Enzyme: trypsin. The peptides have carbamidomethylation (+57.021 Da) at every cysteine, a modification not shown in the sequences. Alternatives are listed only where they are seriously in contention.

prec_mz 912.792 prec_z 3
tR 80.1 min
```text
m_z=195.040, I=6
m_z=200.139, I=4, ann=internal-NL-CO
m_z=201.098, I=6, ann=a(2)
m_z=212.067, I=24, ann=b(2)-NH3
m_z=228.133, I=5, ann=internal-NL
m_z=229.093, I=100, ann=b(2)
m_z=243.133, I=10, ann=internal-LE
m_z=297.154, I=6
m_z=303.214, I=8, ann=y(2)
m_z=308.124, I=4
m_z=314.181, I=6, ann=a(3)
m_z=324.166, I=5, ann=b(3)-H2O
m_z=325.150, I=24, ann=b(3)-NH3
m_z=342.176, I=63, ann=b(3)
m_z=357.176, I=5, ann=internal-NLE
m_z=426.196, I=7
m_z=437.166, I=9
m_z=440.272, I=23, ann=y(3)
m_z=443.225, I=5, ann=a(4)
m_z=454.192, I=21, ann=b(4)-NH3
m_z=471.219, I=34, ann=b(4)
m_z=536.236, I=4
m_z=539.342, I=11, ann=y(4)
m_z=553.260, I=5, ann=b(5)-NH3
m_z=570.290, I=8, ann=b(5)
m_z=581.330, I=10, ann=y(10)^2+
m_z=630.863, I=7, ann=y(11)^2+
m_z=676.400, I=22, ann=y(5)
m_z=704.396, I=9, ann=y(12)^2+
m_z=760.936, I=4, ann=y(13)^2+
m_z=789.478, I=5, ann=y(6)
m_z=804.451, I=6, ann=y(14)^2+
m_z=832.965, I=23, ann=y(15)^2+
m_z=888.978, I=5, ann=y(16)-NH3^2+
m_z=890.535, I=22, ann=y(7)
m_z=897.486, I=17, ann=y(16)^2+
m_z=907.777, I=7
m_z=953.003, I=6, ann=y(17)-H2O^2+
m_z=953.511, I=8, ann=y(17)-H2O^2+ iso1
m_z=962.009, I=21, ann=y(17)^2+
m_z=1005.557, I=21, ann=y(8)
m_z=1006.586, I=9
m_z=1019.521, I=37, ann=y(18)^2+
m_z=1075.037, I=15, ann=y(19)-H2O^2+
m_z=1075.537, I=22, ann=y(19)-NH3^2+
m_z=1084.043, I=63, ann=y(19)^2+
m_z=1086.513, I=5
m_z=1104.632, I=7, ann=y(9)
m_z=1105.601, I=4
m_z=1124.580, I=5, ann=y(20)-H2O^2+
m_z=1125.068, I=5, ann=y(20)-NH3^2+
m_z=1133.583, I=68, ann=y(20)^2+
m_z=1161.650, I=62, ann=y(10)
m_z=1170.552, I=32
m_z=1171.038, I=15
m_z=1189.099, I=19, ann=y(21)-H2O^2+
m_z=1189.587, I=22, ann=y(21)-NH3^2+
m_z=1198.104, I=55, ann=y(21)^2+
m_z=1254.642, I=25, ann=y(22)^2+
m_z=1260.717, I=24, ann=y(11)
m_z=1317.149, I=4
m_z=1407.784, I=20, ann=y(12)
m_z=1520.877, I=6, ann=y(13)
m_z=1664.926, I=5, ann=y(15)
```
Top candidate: NNLEVEDEEGSLFVGVDTIHVHKR
Estimated probability: 99%
Formula: C118H186N34O41
Calculated monoisotopic mass: 2735.3515 Da
Explained intensity: 90%
Cleavages seen: 21 of 23
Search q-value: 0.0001
Protein match: Chymotrypsin-C (CTRC, Q99895)
Residues: 89-112
Taxon: Homo sapiens
Neutral mass: 2735.354 Da
Order not shown by the fragments: K23-R24